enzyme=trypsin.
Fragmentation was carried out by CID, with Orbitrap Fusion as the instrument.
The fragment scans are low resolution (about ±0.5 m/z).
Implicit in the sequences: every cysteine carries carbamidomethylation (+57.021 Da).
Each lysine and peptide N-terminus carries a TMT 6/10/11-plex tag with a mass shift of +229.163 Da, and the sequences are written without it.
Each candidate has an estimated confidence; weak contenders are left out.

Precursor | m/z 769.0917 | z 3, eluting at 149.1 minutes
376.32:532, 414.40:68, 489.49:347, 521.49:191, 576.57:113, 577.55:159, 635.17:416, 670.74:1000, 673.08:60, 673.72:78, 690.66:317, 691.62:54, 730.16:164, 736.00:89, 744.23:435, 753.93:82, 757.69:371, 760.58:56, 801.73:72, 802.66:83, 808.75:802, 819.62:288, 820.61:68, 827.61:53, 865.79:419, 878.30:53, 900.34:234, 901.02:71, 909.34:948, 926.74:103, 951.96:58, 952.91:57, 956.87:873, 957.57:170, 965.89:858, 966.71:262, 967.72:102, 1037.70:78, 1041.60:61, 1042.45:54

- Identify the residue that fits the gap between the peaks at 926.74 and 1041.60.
  The gap equals 114.86 and corresponds to aspartate (D), which has a residue mass of 115.03.

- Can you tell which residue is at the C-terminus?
  That is lysine (K).

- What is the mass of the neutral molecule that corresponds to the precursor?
  Multiplying (m/z − 1.00728) by 3 gives a neutral mass of 2304.253 Da.

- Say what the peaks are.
  376.32: y1 +K | 489.49: y2 +I | 576.57: y3 +S | 819.62: y5 +EN | 966.71: y6 +F | 1037.70: y7 +A | 827.61: b5 | 414.40: b5^2 | 926.74: b6 +V | 1041.60: b7 +D | 521.49: b7^2 | 635.17: b9^2 +LN | 670.74: b10^2 +A | 744.23: b11^2 +F | 808.75: b12^2 +E | 865.79: b13^2 +N | 909.34: b14^2 +S | 965.89: b15^2 +I | 801.73: y5-H2O | 802.66: y5-NH3 | 900.34: b14-H2O^2 | 956.87: b15-H2O^2 | 690.66: y4 or y10^2 | 820.61: y5 M+1 | 967.72: y6 M+1

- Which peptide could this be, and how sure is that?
  1. HEAFLVDLNAFENSIK, 0.99

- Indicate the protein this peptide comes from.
  Spectrin alpha chain, erythrocytic 1 (Spta1, P08032), residues 939 to 954.

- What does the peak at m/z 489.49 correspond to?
  The signal at m/z 489.49 corresponds to y2, namely the last 2 residues (IK), charge 1+.